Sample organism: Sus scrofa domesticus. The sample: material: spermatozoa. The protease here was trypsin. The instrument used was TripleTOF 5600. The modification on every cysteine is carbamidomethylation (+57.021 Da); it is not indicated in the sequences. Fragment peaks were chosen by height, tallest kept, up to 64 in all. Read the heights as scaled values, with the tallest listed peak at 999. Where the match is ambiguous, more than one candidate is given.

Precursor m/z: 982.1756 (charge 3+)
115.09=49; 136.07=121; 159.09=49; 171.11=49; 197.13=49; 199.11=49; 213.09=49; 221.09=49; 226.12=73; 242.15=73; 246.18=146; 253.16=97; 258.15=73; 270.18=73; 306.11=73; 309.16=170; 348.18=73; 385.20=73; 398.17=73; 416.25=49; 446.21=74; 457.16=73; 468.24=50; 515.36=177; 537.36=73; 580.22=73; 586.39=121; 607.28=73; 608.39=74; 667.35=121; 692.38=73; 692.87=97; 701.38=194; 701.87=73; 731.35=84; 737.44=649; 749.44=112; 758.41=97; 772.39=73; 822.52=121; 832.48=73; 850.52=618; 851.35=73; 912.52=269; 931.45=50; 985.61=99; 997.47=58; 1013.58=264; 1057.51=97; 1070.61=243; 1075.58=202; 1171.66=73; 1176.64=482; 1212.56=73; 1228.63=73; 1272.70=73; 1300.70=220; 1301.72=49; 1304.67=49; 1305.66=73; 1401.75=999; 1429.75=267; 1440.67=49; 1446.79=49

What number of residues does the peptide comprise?
Length: 26 residues.

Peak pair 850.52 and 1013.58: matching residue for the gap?
The two peaks differ by 163.06; this matches tyrosine (Y), residue mass 163.06.

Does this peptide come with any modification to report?
No.

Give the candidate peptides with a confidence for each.
LRPVAAEIYGTEENPQTYYYAVAVVK
Posterior probability: 99%

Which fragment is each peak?
y12 1401.75
b7 737.44
b8 850.52
y10 1176.64
y8 912.52
b13 1429.75
b9 1013.58
b10 1070.61
b12 1300.70
y9 1075.58
y12++ 701.38
y5 515.36
y2 246.18
imm. Y 136.07
y6 586.39
a8 822.52
b2-NH3 253.16
y12-NH3++ 692.87
y13++ 758.41
b6 608.39
int VAA 242.15
int VAV 270.18
int YYA 398.17
b5 537.36
y12-H2O++ 692.38
b14++ 772.39
b11 1171.66
a12 1272.70
int VA 171.11
int YG 221.09
y11 1304.67

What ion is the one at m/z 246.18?
Peak m/z 246.18 -> y2: the last 2 residues (VK), charge 1+.